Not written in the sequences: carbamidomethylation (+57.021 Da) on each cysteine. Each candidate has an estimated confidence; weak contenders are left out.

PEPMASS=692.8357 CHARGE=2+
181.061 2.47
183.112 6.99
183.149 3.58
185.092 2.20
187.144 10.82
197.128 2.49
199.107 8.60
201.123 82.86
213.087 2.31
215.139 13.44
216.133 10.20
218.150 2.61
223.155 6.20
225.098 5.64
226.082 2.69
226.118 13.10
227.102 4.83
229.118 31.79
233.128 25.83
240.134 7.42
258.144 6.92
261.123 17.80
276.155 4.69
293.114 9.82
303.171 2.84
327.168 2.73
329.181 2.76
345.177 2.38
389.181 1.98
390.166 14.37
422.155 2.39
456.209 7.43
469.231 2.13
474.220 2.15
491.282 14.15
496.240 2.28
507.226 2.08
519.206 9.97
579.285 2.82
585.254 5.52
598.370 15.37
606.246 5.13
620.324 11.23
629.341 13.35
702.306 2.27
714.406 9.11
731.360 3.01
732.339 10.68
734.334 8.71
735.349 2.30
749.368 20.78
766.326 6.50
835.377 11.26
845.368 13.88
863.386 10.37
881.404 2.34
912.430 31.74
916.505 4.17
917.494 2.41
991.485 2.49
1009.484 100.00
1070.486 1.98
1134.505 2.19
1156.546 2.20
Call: DLFPYEESKEK, probability 99%
Precursor mass error: +0.7 ppm
Bonds covered: 7 of 10
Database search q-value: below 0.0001
Neutral mass: 1383.657 Da
Order taken from the database: D1-L2, S8-K9, E10-K11
Assignments:
276.16	y(2)
491.28	y(4)
620.32	y(5)
749.37	y(6)
912.43	y(7)
1009.48	y(8)
1156.55	y(9)
229.12	b(2)
258.14	y(2)-H2O
731.36	y(6)-H2O
732.34	y(6)-NH3
496.24	y(8)-H2O(2+)
201.12	a(2)
216.13	SK internal
233.13	PY-CO internal
261.12	PY internal
293.11	YE internal
327.17	ESK-H2O internal
345.18	ESK internal
390.17	PYE internal
422.16	YEE internal
474.22	EESK internal
519.21	PYEE internal
734.33	PYEESK internal

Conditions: Source organism: Homo sapiens. Experimental condition: strain: SupT1; material: Flag immunoprecipitate from cell lysate. Cleaved with trypsin. The instrument was Q Exactive. Fragment m/z values are singly charged equivalents where a charge could be assigned, and as recorded otherwise.